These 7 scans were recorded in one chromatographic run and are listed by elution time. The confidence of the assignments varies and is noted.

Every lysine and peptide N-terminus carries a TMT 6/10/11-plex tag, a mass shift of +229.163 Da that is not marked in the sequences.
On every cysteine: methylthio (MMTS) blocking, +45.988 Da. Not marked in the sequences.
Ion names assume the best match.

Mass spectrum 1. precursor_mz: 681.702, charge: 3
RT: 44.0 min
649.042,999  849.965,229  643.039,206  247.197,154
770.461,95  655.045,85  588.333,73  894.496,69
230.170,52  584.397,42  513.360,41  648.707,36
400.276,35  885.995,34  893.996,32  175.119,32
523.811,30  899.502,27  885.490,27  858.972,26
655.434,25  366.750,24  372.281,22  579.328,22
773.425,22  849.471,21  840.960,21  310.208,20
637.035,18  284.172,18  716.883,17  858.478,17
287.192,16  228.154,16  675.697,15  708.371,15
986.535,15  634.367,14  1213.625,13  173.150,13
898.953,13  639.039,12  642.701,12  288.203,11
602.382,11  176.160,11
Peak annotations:
ion	m/z
y1 +R	175.12
b1 +G	287.19
b2 +I	400.28
b3 +L	513.36
b4 +A	584.40
b5 +A	655.43
b6 +D	770.46
b7 +E	899.50
b8 +S	986.54
b14-98^2+	886.00
a2	372.28
parent-98^3+	649.04
parent-18^3+	675.70
whole tag	230.17
Rank 1: GILAADESVGS[+79.9663]MAKR (prob. 0.85); GILAADES[+79.9663]VGSMAKR (prob. 0.05)
Cleavages seen: 9 of 14
Order not shown by the fragments: V9-K14

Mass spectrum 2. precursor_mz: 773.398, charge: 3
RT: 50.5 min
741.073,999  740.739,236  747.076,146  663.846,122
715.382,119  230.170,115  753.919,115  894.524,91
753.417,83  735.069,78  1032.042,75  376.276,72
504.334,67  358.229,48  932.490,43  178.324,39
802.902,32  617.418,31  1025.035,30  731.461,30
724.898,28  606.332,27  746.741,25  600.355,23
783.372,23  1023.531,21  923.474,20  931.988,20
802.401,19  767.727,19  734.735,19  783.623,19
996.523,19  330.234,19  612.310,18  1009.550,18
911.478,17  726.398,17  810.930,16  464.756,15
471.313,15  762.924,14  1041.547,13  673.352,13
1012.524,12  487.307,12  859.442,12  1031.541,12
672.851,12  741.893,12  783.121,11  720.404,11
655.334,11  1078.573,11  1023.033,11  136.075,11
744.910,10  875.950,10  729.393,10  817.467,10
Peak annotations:
ion	m/z
y1 +K	376.28
y2 +Q	504.33
y3 +I	617.42
y4 +N	731.46
y5 +Y	894.52
y6 +D	1009.55
y11^2+	802.40
b1 +Q	358.23
b2 +L	471.31
b3 +E	600.36
b4 +D	715.38
b6^2+ +GR	464.76
y2-17	487.31
y7-98	1078.57
y11-98^2+	753.42
y12-98^2+	810.93
y14-98^2+	931.99
b6-17	911.48
b7-17	1012.52
b9-98^2+	606.33
b10-98^2+	663.85
a1	330.23
parent-98^3+	740.74
parent-17^3+	767.73
imm Y	136.08
whole tag	230.17
y11-98^2+ iso1	753.92
y11^2+ iso1	802.90
y14-98^2+ iso1	932.49
Rank 1: QLEDGRTLS[+79.9663]DYNIQK (prob. 0.95); QLEDGRT[+79.9663]LSDYNIQK (prob. 0.05)
Cleavages seen: 11 of 14
Order not shown by the fragments: G5-R6, T7-S9

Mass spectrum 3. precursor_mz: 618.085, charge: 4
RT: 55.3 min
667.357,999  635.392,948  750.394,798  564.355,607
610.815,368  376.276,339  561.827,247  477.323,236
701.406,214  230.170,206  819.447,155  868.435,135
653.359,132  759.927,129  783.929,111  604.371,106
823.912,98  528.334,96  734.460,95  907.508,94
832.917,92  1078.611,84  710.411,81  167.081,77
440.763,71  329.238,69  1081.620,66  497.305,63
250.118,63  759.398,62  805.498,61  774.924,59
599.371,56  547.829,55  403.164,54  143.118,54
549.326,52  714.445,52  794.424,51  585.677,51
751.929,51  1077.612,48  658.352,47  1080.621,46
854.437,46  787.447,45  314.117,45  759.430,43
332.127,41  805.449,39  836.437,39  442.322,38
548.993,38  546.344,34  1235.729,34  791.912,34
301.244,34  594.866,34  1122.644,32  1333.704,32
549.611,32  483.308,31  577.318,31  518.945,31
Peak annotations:
ion	m/z
y1 +K	376.28
y2 +T	477.32
y3 +S	564.36
y4 +A	635.39
y5 +V	734.46
y6 +A	805.50
b4	714.45
b8^2+	610.82
b9 +L	1333.70
b9^2+	667.36
b11^2+ +PS	759.40
b12^2+ +M[+15.9949]	832.92
b13^2+ +A	868.44
y3-18	546.34
b6-98^2+	440.76
b7-98^2+	497.31
b8-98	1122.64
b8-98^2+	561.83
b9-98	1235.73
b9-18^2+	658.35
b11-98^2+	710.41
b11-18^2+	750.39
b12-98^2+	783.93
b12-18^2+	823.91
b13-98^2+	819.45
int PSM[+15.9949]-18	314.12
int PSM[+15.9949]	332.13
int PSM[+15.9949]A	403.16
whole tag	230.17
Rank 1: LSRQPS[+79.9663]IELPSM[+15.9949]AVASTK (prob. 0.95)
Cleavages seen: 10 of 17
Order not shown by the fragments: L1-Q4, P5-E8, P10-S11

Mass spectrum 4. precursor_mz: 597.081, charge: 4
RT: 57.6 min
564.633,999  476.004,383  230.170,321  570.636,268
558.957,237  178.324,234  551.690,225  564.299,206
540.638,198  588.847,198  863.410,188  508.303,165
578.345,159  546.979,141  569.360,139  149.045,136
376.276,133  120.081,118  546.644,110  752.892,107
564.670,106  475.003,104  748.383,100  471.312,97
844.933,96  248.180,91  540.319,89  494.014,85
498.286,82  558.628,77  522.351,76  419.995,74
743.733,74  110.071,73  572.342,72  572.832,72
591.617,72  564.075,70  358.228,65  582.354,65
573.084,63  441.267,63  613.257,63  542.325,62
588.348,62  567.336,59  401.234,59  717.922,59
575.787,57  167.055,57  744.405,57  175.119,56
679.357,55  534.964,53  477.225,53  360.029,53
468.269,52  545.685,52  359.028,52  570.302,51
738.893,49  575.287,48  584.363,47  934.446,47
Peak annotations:
ion	m/z
y1 +R	175.12
y5	584.36
y8^2+ +PSI	441.27
y14^3+	508.30
y15^3+ +D	546.64
b2 +AG	358.23
b6	748.38
b7 +D	863.41
b8 +A	934.45
b12^2+	679.36
b13^2+ +F	752.89
b15^2+ +PS	844.93
y4-17	468.27
y5-17	567.34
y13-17^2+	717.92
imm F	120.08
whole tag	230.17
y15^3+ iso1	546.98
Rank 1: AGFAGDDAPRAVFPSIVGRPR (prob. 0.90)
Cleavages seen: 9 of 20
Order not shown by the fragments: A1-G2, F3-D6, P9-V12, P14-S15, V17-P20

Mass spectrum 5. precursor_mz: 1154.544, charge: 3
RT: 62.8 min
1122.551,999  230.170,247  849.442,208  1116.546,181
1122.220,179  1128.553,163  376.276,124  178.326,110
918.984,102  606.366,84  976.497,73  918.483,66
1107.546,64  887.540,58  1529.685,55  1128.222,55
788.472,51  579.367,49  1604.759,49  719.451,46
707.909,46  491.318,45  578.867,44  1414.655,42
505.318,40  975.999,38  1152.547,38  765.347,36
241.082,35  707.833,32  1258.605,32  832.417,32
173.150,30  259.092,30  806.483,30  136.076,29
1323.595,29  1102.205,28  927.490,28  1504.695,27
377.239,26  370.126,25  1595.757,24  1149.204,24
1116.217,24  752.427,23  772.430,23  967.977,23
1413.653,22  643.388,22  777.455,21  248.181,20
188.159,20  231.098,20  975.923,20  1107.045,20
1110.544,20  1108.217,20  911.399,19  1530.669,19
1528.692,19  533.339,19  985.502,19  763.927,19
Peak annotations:
ion	m/z
y1 +K	376.28
y2 +E	505.32
y3 +T	606.37
y4 +I	719.45
b1 +F	377.24
b2 +R	533.34
b6	849.44
b11	1413.65
b12 +D	1528.69
y5-98	788.47
y6-98	887.54
y8-98^2+	578.87
y9-98^2+	643.39
y10-98^2+	707.91
y11-98^2+	772.43
y13-98^2+	918.48
y14-98^2+	976.00
y16-98^2+	1107.05
b6-17	832.42
imm Y	136.08
whole tag	230.17
y8-98^2+ iso1	579.37
y13-98^2+ iso1	918.98
y14-98^2+ iso1	976.50
Rank 1: FRGSGDTSNFDDYEEEEIRVS[+79.9663]ITEK (prob. 0.99)
Cleavages seen: 9 of 24
Order not shown by the fragments: G3-D6, T7-D11, Y13-S21

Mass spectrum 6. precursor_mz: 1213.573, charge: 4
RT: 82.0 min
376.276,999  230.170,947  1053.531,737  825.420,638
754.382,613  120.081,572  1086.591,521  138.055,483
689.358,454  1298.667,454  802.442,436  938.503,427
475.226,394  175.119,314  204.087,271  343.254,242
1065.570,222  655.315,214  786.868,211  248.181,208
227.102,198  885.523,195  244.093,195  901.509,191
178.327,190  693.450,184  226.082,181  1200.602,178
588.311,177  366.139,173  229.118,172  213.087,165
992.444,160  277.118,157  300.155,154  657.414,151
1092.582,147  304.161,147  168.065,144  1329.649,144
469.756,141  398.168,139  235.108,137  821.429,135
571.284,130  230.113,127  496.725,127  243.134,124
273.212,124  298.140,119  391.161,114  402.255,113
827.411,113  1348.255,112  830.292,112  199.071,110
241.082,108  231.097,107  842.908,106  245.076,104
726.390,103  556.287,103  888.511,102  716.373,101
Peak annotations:
ion	m/z
y1 +R	175.12
y2 +E	304.16
y4 +GN	475.23
y5 +I	588.31
y6 +T	689.36
y7 +I	802.44
y8 +V	901.51
y10 +GQ	1086.59
y12 +PD	1298.67
b1 +L	343.25
b3 +CY	655.32
b4 +V	754.38
b5 +A	825.42
b6 +L	938.50
b7 +D	1053.53
b8 +F	1200.60
b9 +E	1329.65
y5-17	571.28
y17-98^2+	1065.57
a4	726.39
int PD	213.09
int EN-18	226.08
int LD	229.12
int AAS	230.11
int LE	243.13
int EN	244.09
int FE	277.12
int ALD	300.16
int FEN	391.16
int PDGQ	398.17
imm F	120.08
whole tag	230.17
Rank 1: LCYVALDFENEM[+15.9949]ATAASSSSLEKS[+79.9663]YELPDGQVITIGNER (prob. 0.35); LCYVALDFENEM[+15.9949]ATAAS[+79.9663]SSSLEKSYELPDGQVITIGNER (prob. 0.10); LCYVALDFENEM[+15.9949]ATAASS[+79.9663]SSLEKSYELPDGQVITIGNER (prob. 0.10); LCYVALDFENEM[+15.9949]ATAASSS[+79.9663]SLEKSYELPDGQVITIGNER (prob. 0.10)

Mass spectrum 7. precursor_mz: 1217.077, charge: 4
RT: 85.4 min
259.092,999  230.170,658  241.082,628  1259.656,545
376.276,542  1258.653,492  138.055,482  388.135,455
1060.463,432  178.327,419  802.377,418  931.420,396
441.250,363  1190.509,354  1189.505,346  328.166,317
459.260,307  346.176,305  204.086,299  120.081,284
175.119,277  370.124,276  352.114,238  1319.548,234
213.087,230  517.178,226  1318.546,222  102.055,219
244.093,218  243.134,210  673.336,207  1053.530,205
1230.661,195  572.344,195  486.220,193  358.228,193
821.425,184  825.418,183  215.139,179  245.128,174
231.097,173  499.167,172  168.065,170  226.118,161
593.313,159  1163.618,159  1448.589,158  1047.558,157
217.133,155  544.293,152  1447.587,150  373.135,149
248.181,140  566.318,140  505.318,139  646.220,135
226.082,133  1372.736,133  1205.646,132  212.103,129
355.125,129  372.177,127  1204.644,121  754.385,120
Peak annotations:
ion	m/z
y1 +R	175.12
b4	754.39
b5 +A	825.42
b7 +LD	1053.53
imm E	102.06
imm F	120.08
whole tag	230.17
Rank 1: LCYVALDFEQEM[+15.9949]ATAASSSSLEKSY[+79.9663]ELPDGQVITIGNER (prob. 0.45); LCYVALDFEQEM[+15.9949]ATAASSSSLEKSYELPDGQVIT[+79.9663]IGNER (prob. 0.05)

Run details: Taxon: Mus musculus. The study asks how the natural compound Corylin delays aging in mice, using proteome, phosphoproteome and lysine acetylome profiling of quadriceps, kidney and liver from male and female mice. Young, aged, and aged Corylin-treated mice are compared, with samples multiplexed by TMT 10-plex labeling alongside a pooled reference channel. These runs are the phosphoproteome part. Conditions of this sample: strain: C57BL/6J; material: quadriceps muscle; extract: TiO2 phosphopeptide enrichment (acetyl-lysine flow-through); sex: male; mixed groups: young, aged, aged + Corylin, pooled reference. Proteins were proteolysed with trypsin. The peptides were measured on Orbitrap Fusion Lumos.